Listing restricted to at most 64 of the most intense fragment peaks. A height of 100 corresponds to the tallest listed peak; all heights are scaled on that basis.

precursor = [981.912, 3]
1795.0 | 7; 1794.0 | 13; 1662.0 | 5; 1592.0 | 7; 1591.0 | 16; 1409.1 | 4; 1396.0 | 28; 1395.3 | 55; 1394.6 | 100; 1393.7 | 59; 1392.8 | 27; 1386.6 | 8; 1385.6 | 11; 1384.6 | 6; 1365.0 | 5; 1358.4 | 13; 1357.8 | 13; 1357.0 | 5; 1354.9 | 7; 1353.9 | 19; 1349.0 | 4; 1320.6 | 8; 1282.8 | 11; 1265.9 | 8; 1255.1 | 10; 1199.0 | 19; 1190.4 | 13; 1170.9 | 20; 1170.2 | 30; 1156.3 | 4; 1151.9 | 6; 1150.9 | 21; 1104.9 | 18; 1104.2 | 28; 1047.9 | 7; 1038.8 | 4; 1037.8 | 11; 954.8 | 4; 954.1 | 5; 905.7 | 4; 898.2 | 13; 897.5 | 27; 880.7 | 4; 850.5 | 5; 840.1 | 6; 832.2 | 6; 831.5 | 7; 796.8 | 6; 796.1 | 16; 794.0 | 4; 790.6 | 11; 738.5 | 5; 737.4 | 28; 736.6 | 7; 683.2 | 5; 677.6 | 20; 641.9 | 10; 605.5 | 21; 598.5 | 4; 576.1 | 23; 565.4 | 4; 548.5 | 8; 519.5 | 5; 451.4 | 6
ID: [TMTpro]-MEGDLK[TMTpro]APEVDIK[TMTpro]GPK[TMTpro]
Conf.: 99%
Chemical formula: C107[13C]28H227N23[15N]8O37S
Calculated monoisotopic mass: 2942.7257 Da
From protein: Neuroblast differentiation-associated protein AHNAK (AHNAK, Q09666)
Position in protein: 4026-4041
Annotation: y_1 (451.4), y_4++ (519.5), y_2 (548.5), b_2 (565.4), y_5++ (576.1), y_3 (605.5), b_6++ (641.9), b_7++ (677.6), y_7++ (683.2), y_12+++ (736.6), b_4 (737.4), b_9++ (790.6), y_9++ (796.1), b_10++ (840.1), b_5 (850.5), b_11++ (897.5), b_12++ (954.1), y_4 (1037.8), y_11++ (1047.9), y_12++ (1104.2), y_5 (1150.9), y_5 isotope (1151.9), b_13++ (1170.2), y_14++ (1190.4), b_14++ (1199.0), y_15++ (1255.1), y_6 (1265.9), b_6 (1282.8), b_7 (1353.9), b_7 isotope (1354.9), y_7 (1365.0), y_9 (1591.0), y_9 isotope (1592.0), y_10 (1662.0), b_11 (1794.0), b_11 isotope (1795.0)

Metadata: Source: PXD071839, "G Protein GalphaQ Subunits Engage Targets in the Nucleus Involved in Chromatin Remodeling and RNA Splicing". The analysed material came from Homo sapiens. Experimental condition: strain: HEK293A; material: cells; extract: streptavidin pulldown of biotinylated proteins; multiplexed conditions: Galphaq(Q209L)-TurboID, Galphaq(wild type)-TurboID, TurboID-CaaX control. Peptides were generated by digestion with trypsin. Data were collected with CID fragmentation on Orbitrap Fusion. Fragment tolerance: 0.5 m/z.